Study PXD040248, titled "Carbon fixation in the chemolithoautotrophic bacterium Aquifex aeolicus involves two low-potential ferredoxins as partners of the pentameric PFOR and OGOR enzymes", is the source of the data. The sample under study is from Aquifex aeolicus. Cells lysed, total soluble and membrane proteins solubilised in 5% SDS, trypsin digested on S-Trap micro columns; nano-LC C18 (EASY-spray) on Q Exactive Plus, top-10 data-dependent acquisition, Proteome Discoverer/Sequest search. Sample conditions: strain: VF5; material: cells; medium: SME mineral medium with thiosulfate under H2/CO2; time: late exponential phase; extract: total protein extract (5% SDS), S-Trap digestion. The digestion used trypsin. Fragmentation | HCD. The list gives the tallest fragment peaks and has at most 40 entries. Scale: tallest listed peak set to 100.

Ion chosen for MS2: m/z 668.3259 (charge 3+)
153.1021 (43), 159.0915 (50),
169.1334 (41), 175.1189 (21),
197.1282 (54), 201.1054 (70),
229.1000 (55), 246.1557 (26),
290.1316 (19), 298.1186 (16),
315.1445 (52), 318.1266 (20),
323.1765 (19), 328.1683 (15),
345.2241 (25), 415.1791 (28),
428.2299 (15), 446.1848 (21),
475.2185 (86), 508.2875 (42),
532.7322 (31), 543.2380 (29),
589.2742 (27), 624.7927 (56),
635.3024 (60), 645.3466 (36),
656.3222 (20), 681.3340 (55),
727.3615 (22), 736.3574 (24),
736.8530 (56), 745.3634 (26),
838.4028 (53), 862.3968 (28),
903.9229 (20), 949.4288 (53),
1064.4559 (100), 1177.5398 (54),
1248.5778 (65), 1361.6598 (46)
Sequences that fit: {"VPMWQLAIDSGC[+57.0215]HYVAR": 0.99}
Monoisotopic mass: 2001.9553 Da
Bond coverage: 15 of 16
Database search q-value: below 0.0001
Protein: Ferredoxin oxidoreductase beta subunit (forB1, O67255)
Protein positions: 190-206
Species: Aquifex aeolicus
Measured neutral mass: 2001.956 Da
Residues whose order the peaks leave open: G11-C12
Matched peaks: 159.0915 = Imm-W; 169.1334 = a2; 175.1189 = y1; 197.1282 = b2; 201.1054 = internal PM-28; 229.1000 = internal PM; 246.1557 = y2; 290.1316 = internal MW-28; 315.1445 = internal WQ; 318.1266 = internal MW; 323.1765 = y5^2; 328.1683 = b3; 345.2241 = y3; 415.1791 = internal PMW; 428.2299 = internal WQL; 446.1848 = internal MWQ; 475.2185 = y8^2; 508.2875 = y4; 532.7322 = y9^2; 543.2380 = internal PMWQ; 589.2742 = y10^2; 624.7927 = y11^2; 635.3024 = y16^3; 645.3466 = y5; 656.3222 = internal PMWQL; 681.3340 = y12^2; 727.3615 = internal PMWQLA; 736.3574 = y13-18^2; 736.8530 = y13-17^2; 745.3634 = y13^2; 838.4028 = y14^2; 862.3968 = y7; 903.9229 = y15^2; 949.4288 = y8; 1064.4559 = y9; 1177.5398 = y10; 1248.5778 = y11; 1361.6598 = y12